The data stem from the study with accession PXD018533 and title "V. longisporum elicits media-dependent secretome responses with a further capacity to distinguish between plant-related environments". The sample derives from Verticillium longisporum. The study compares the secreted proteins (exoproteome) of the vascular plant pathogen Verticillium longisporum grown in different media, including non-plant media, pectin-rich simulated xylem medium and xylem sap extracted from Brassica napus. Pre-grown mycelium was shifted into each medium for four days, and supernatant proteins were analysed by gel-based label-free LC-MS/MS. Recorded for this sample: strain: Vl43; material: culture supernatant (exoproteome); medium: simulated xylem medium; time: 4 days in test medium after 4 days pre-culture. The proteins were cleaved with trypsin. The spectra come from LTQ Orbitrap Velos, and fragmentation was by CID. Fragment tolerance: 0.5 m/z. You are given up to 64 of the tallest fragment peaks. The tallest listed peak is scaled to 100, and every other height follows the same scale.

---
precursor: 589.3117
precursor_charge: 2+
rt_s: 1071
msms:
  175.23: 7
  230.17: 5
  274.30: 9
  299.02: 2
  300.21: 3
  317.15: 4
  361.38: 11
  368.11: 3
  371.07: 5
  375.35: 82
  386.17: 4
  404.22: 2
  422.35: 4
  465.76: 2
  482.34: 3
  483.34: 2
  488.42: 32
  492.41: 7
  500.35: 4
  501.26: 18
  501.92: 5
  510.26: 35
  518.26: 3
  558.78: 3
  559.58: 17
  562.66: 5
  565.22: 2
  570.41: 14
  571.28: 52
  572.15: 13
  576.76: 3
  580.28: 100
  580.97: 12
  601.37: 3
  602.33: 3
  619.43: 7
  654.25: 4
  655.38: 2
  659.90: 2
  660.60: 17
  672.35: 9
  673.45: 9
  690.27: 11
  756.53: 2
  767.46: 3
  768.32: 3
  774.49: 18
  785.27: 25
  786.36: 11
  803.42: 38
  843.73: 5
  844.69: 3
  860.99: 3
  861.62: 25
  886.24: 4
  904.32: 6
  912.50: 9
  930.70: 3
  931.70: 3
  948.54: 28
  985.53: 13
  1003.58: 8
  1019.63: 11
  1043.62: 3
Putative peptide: SAASSNTAITVR [0.99]
Calculated monoisotopic mass: 1176.6099 Da
Precursor mass error: -0.9 ppm
Bond coverage: 10 of 11
Residues whose order the peaks leave open: S1-A2
Assignments: 175.23 is y1 +R, 274.30 is y2 +V, 375.35 is y3 +T, 488.42 is y4 +I, 559.58 is y5 +A, 660.60 is y6 +T, 774.49 is y7 +N, 861.62 is y8 +S, 948.54 is y9 +S, 1019.63 is y10 +A, 510.26 is y10(2+), 230.17 is b3 +SAA, 317.15 is b4 +S, 404.22 is b5 +S, 518.26 is b6 +N, 619.43 is b7 +T, 690.27 is b8 +A, 803.42 is b9 +I, 1003.58 is b11 +TV, 756.53 is y7-H2O, 386.17 is b5-H2O, 500.35 is b6-H2O, 501.26 is b6-NH3, 601.37 is b7-H2O, 672.35 is b8-H2O, 985.53 is b11-H2O, 580.28 is precursor-H2O(2+)